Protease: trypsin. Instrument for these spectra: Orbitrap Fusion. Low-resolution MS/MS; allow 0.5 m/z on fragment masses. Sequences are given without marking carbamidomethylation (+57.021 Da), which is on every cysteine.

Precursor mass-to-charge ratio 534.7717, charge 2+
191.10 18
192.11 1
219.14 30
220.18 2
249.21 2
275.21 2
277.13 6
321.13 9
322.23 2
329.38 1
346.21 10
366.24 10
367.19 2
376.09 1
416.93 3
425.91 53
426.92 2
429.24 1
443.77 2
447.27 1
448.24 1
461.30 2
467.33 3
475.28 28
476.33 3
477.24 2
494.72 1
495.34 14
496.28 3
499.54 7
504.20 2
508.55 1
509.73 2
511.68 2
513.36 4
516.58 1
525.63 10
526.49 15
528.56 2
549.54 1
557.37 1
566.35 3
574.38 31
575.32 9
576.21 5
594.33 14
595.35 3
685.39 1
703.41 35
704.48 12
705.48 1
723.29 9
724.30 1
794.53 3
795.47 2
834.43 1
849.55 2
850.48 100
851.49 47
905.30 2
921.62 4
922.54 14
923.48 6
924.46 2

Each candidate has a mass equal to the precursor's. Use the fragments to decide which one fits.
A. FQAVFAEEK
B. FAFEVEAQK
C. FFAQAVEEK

Candidate B: FAFEVEAQK.

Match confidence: near certain, 99%
Peak identities: 191.10 -> a2; 219.14 -> b2; 346.21 -> y3; 366.24 -> b3; 367.19 -> b3 iso1; 416.93 -> y7-18^2+; 425.91 -> y7^2+; 467.33 -> a4; 475.28 -> y4; 476.33 -> y4 iso1; 495.34 -> b4; 496.28 -> b4 iso1; 525.63 -> parent-18^2+; 566.35 -> a5; 574.38 -> y5; 575.32 -> y5 iso1; 594.33 -> b5; 595.35 -> b5 iso1; 703.41 -> y6; 704.48 -> y6 iso1; 723.29 -> b6; 724.30 -> b6 iso1; 794.53 -> b7; 795.47 -> b7 iso1; 850.48 -> y7; 851.49 -> y7 iso1; 905.30 -> b8-17; 921.62 -> y8; 922.54 -> b8; 923.48 -> b8 iso1